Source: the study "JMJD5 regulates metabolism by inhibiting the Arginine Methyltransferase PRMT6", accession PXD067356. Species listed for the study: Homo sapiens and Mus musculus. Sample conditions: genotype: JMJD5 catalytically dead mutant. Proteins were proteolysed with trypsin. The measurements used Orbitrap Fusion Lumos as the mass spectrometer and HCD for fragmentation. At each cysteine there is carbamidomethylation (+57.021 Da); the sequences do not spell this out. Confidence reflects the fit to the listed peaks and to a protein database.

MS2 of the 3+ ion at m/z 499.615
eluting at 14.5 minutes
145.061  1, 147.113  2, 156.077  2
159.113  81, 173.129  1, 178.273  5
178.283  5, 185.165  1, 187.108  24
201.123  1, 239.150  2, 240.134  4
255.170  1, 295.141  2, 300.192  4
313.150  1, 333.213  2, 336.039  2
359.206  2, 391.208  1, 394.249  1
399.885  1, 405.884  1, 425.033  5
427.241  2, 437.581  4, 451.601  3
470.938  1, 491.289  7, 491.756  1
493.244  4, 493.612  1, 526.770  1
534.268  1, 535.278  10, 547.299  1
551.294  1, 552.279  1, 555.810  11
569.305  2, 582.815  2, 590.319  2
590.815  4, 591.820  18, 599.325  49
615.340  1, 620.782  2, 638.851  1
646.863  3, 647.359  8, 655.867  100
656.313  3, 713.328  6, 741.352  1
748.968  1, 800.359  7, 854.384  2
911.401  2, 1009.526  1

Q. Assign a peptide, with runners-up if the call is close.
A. SVLSEGHQRTVRK
Confidence: 98%
Could also be: -

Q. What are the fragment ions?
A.
  655.867 y11 2+
  159.113 a2
  599.325 y10 2+
  187.108 b2
  555.810 y9 2+
  647.359 y11-NH3 2+
  491.289 y8 2+
  590.815 y10-NH3 2+
  300.192 b3
  437.581 y11 3+
  646.863 y11-H2O 2+
  590.319 y10-H2O 2+
  147.113 y1
  201.123 internal LS
  493.612 prec-H2O 3+
  394.249 y6 2+
  173.129 internal LS-CO
  547.299 y9-NH3 2+
  399.885 y10 3+